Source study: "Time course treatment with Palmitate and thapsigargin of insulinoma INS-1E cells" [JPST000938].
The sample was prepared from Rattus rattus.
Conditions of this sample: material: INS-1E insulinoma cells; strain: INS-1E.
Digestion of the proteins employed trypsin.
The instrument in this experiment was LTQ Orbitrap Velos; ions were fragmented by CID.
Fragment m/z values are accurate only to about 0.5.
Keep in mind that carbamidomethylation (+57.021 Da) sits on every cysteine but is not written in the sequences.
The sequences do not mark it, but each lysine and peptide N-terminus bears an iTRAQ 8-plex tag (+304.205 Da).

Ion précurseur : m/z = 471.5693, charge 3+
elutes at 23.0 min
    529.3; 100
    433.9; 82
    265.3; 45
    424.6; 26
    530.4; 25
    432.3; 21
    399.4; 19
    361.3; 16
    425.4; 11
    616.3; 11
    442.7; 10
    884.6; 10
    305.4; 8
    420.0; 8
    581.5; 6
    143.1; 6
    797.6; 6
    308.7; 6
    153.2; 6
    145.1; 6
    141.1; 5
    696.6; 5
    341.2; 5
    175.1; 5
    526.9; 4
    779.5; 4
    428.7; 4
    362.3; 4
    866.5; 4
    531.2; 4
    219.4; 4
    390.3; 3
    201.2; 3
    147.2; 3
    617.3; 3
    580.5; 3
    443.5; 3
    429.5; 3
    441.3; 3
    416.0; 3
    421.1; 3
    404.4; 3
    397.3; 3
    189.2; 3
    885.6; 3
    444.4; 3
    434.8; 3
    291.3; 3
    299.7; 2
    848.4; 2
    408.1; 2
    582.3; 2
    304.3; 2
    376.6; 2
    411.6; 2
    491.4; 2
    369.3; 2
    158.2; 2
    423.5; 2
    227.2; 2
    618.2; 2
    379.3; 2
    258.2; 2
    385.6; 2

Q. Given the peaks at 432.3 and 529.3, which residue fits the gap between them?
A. Observed 97.0, residue mass 97.1, matched to proline (P).

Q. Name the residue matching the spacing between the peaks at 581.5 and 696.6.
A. Measured gap 115.1 versus residue mass 115.0: a match to aspartate (D).

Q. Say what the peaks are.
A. 175.1 y1, 304.3 y2, 361.3 y3, 432.3 y4, 529.3 y5, 265.3 y5^2, 616.3 y6, 308.7 y6^2, 581.5 b2, 696.6 b3, 797.6 b4, 399.4 b4^2, 884.6 b5, 442.7 b5^2, 433.9 b5-H2O^2, 362.3 y3+i, 530.4 y5+i, 582.3 b2+i, 617.3 y6+i, 885.6 b5+i

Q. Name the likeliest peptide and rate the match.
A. FEDTSPAGER
Confidence: 99%